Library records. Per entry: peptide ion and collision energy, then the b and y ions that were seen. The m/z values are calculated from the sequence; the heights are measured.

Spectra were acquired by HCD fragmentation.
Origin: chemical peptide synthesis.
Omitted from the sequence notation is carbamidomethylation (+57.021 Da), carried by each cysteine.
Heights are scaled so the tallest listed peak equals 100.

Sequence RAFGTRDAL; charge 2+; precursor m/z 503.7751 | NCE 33
132.10	18	y1
203.14	9	y2
228.15	6	b2
345.20	21	b6^2
375.21	9	b3
402.71	100	b7^2
432.24	6	b4
438.23	15	b8^2
533.28	15	b5
575.31	6	y5
632.34	15	y6
779.40	35	y7
850.44	47	y8

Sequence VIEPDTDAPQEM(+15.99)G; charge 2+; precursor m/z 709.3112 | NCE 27
213.16	58	b2
223.07	46	y2
342.20	28	b3
352.12	20	y3
480.18	3	y4
554.28	1	b5
577.23	100	y5
648.27	16	y6
655.33	4	b6
763.29	2	y7
770.36	8	b7
841.39	39	b8
864.34	2	y8
938.45	3	b9
1066.51	10	b10
1076.42	29	y10
1195.55	11	b11
1205.46	4	y11

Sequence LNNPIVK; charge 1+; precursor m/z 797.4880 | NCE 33
147.11	5	y1
228.13	29	b2
246.18	24	y2
342.18	52	b3
359.27	4	y3
439.23	36	b4
456.32	100	y4
552.31	25	b5
570.36	24	y5
651.38	14	b6
684.40	9	y6

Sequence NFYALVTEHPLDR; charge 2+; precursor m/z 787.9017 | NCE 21
175.12	17	y1
262.12	28	b2
290.15	4	y2
403.23	2	y3
425.18	38	b3
496.22	43	b4
500.28	58	y4
540.30	5	y9^2
575.81	9	y10^2
609.30	37	b5
637.34	44	y5
657.35	56	y11^2
708.37	28	b6
730.88	13	y12^2
766.38	28	y6
809.42	10	b7
867.43	100	y7
938.46	6	b8
966.50	61	y8
1075.52	30	b9
1079.58	38	y9
1150.62	36	y10
1285.66	2	b11
1313.68	16	y11
1400.68	13	b12

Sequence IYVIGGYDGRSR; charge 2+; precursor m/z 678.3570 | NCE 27
175.12	16	y1
262.15	9	y2
277.15	100	b2
376.22	73	b3
434.21	15	y8^2
475.27	87	y4
489.31	9	b4
490.75	31	y9^2
540.28	52	y10^2
590.30	13	y5
591.30	10	b11^2
603.35	4	b6
621.81	29	y11^2
810.39	6	y7
867.41	77	y8
881.44	22	b8
980.49	51	y9
1079.56	5	y10
1094.56	17	b10
1181.59	7	b11

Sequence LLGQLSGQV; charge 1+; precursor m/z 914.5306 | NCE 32
227.18	62	b2
246.14	11	y2
284.20	10	b3
303.17	10	y3
390.20	12	y4
412.26	100	b4
503.28	23	y5
525.34	32	b5
612.37	12	b6
631.34	5	y6
669.39	9	b7
688.36	8	y7
797.45	11	b8
801.45	3	y8

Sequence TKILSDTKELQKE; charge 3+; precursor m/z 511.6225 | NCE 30
148.06	52	y1
230.15	51	b2
276.16	23	y2
343.23	22	b3
387.72	4	y6^2
404.21	8	y3
438.25	71	y7^2
456.32	5	b4
517.30	10	y4
539.27	24	y9^2
595.82	54	y10^2
629.36	8	b11^2
646.34	18	y5
652.36	100	y11^2
658.38	20	b6
693.40	4	b12^2
716.41	8	y12^2
759.42	4	b7
774.44	4	y6
875.48	9	y7
1077.54	20	y9